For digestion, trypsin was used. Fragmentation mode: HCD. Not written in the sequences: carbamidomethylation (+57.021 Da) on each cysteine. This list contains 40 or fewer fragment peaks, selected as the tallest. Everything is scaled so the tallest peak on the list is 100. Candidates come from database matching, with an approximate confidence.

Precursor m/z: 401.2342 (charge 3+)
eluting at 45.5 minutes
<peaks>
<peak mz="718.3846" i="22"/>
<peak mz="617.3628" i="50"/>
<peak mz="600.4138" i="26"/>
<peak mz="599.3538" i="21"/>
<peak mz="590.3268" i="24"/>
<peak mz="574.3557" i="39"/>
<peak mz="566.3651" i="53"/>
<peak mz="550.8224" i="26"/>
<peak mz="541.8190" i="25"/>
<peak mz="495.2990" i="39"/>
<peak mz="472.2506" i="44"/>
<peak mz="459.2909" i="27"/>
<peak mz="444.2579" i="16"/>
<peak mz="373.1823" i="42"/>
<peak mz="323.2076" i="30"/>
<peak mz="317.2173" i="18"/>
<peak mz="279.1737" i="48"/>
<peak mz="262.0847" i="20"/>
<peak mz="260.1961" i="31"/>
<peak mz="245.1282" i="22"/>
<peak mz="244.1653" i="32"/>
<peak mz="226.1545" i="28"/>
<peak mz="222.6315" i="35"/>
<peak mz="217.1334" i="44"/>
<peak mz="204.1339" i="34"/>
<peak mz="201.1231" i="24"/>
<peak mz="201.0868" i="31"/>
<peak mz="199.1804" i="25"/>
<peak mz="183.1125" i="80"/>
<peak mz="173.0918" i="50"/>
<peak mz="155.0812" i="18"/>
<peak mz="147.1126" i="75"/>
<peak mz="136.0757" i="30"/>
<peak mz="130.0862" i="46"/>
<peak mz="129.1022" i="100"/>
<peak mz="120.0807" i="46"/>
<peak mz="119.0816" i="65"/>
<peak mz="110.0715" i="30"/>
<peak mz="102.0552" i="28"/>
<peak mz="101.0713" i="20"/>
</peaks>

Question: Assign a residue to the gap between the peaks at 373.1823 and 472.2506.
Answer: The residue matching the gap of 99.0683 is valine (V), residue mass 99.0684.

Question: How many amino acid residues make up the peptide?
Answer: Peptide length = 11 residues.

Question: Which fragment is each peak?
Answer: 147.11 is y1 | 260.20 is y2 | 459.29 is y4 | 617.36 is y6 | 550.82 is y10++ | 373.18 is b3 | 472.25 is b4 | 129.10 is y1-H2O | 130.09 is y1-NH3 | 599.35 is y6-H2O | 541.82 is y10-H2O++ | 444.26 is a4 | 101.07 is Q immonium

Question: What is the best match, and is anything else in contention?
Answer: TDRVLGTAQLK [high]

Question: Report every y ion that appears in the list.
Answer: y1, y2, y4, y6 and y10.